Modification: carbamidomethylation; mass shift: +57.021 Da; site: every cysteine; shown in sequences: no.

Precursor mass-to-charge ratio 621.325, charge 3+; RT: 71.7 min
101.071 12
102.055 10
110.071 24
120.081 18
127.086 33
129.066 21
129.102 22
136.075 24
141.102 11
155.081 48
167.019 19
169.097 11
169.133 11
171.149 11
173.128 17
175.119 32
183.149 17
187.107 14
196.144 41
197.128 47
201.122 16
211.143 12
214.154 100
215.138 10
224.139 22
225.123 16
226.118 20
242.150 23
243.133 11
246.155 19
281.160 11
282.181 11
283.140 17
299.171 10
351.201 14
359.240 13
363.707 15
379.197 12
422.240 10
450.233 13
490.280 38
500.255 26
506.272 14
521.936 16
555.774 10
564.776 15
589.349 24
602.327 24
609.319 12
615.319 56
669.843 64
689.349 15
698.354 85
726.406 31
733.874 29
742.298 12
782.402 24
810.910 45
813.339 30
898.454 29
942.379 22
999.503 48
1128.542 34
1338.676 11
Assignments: 101.071 = a1, 102.055 = immonium E, 110.071 = immonium H, 127.086 = GP-CO internal, 129.066 = AG internal, 141.102 = PA-CO internal, 155.081 = GP internal, 169.097 = PA internal, 175.119 = y1, 183.149 = PL-CO internal, 211.143 = PL internal, 214.154 = a2, 215.138 = LE-CO internal, 224.139 = b2-H2O, 225.123 = b2-NH3, 226.118 = GPA internal, 242.150 = b2, 243.133 = LE internal, 246.155 = y2, 281.160 = b3-H2O, 283.140 = GPAG internal, 299.171 = b3, 359.240 = y3, 363.707 = y6++, 379.197 = b4-NH3, 450.233 = b5-NH3, 490.280 = y4, 500.255 = y9++, 506.272 = b6-H2O, 521.936 = y15+++, 555.774 = y10-H2O++, 564.776 = y10++, 589.349 = y5, 615.319 = precursor-H2O+++, 669.843 = y12++, 689.349 = y13-H2O++, 698.354 = y13++, 726.406 = y6, 733.874 = y14++, 782.402 = y15++, 810.910 = y16++, 898.454 = y8, 999.503 = y9, 1128.542 = y10, 1338.676 = y12
Best hit: QIGPAGPLETGDHVMIAR
Match probability: 0.99
Mods: none
Calculated monoisotopic mass: 1860.9516 Da
Intensity explained: 76%
Precursor neutral mass: 1860.953 Da
Cleavage: one end was not made by the enzyme

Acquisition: The sample was sourced from Marchantia polymorpha. Recorded for this sample: run type: fraction series; material: thallus with rhizoids; pooled conditions: Tak-1, Tak-2, Mpfer-1, Mpmri-1; extract: strong cation exchange fractionation; fraction: SCX fraction 8. Enzyme used for proteolysis: trypsin. The mass spectrometer used was Q Exactive Plus, with HCD as the fragmentation method.